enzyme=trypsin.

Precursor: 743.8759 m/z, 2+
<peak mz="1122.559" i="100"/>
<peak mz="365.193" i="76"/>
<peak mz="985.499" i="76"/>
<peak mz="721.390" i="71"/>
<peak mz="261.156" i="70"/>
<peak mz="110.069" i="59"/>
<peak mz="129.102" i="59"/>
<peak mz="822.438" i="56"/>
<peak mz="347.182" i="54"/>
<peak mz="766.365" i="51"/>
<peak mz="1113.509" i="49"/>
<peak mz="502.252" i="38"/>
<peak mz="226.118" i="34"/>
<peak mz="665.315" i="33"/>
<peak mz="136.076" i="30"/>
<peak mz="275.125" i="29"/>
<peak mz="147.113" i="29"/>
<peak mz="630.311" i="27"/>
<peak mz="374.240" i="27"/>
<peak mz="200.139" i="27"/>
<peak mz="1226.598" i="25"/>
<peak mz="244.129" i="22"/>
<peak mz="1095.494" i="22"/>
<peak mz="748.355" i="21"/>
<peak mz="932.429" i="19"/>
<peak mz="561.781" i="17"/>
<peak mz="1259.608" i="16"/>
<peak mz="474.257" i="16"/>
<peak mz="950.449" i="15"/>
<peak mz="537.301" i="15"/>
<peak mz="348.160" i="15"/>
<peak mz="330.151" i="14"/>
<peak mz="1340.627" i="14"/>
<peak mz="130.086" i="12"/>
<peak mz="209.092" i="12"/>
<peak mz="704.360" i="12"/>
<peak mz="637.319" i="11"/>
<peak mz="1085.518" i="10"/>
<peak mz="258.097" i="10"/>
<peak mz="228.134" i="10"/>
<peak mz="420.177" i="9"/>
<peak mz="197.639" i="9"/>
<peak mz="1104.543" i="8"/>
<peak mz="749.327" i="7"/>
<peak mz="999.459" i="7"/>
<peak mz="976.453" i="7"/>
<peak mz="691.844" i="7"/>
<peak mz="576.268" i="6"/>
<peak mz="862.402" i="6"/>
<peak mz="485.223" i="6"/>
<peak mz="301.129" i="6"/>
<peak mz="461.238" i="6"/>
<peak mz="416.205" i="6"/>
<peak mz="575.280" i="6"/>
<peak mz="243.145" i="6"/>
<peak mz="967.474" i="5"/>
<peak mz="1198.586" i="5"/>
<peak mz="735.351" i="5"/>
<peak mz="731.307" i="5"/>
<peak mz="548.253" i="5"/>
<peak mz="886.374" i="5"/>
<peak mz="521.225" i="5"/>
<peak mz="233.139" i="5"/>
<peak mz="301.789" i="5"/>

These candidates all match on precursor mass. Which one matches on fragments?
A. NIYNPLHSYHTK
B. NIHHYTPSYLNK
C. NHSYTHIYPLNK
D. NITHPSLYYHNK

Answer: B
Match counts for b and y ions: 5 for A, 20 for B, 6 for C and 7 for D.

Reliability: confident
Explained peaks: [(147.113, "y1"), (261.156, "y2"), (374.240, "y3"), (537.301, "y4"), (721.390, "y6"), (822.438, "y7"), (985.499, "y8"), (1122.559, "y9"), (561.781, "y9^2"), (1259.608, "y10"), (630.311, "y10^2"), (228.134, "b2"), (365.193, "b3"), (502.252, "b4"), (665.315, "b5"), (766.365, "b6"), (950.449, "b8"), (1113.509, "b9"), (1226.598, "b10"), (1340.627, "b11"), (129.102, "y1-18"), (130.086, "y1-17"), (243.145, "y2-18"), (244.129, "y2-17"), (704.360, "y6-17"), (1104.543, "y9-18"), (347.182, "b3-18"), (485.223, "b4-17"), (748.355, "b6-18"), (749.327, "b6-17"), (932.429, "b8-18"), (1095.494, "b9-18"), (548.253, "b9-18^2"), (200.139, "a2"), (474.257, "a4"), (637.319, "a5"), (1085.518, "a9"), (275.125, "int(HH)"), (301.129, "int(HY)"), (461.238, "int(PSYL)"), (575.280, "int(PSYLN)"), (110.069, "imm(H)"), (136.076, "imm(Y)")]